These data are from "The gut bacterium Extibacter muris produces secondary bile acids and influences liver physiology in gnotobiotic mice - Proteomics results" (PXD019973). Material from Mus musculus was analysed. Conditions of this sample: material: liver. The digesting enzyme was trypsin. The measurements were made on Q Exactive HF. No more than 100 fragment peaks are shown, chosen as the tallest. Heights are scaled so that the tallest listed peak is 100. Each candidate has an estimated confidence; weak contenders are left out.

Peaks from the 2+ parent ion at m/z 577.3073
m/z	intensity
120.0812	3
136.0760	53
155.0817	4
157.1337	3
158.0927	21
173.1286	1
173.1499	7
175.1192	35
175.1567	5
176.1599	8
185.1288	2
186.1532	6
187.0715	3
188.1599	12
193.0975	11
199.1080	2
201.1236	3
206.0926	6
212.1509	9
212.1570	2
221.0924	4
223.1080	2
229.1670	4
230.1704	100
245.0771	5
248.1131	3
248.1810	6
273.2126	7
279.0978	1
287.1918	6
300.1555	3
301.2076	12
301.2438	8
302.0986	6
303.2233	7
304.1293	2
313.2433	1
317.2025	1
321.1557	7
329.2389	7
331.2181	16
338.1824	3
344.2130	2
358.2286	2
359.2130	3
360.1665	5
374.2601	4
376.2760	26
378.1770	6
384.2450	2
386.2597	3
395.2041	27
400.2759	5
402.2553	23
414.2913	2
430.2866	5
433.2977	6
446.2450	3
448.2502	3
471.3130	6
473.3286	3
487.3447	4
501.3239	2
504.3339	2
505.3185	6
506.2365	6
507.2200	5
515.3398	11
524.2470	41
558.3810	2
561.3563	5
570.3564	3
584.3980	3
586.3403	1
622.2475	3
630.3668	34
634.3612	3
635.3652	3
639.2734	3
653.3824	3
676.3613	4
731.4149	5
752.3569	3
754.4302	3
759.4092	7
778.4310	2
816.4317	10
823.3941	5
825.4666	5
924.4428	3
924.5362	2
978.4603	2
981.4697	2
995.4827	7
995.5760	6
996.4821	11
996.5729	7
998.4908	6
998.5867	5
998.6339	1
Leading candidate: [TMT6plex]-TAIDEGYR 99%
Modified residues: a TMT 6/10/11-plex tag on the N-terminus; Formula: C47[13C]4H81N12[15N]O17; Theoretical neutral mass: 1152.5978 Da; Protein's organism: Mus musculus; Measured neutral mass: 1152.600 Da; Stretches of unproven order: none
Matched peaks: 136.0760 immonium Y; 157.1337 internal-AI-CO; 158.0927 y1-NH3; 175.1192 y1; 185.1288 internal-AI; 187.0715 internal-EG; 193.0975 internal-GY-CO; 221.0924 internal-GY; 230.1704 cleaved tag; 245.0771 internal-DE; 300.1555 internal-AID; 302.0986 internal-DEG; 303.2233 a1; 321.1557 y2-NH3; 331.2181 b1; 338.1824 y2; 374.2601 a2; 378.1770 y3-NH3; 384.2450 b2-H2O; 395.2041 y3; 402.2553 b2; 487.3447 a3; 506.2365 y4-H2O; 507.2200 y4-NH3; 515.3398 b3; 524.2470 y4; 622.2475 y5-NH3; 630.3668 b4; 639.2734 y5; 731.4149 a5; 752.3569 y6; 759.4092 b5; 816.4317 b6; 823.3941 y7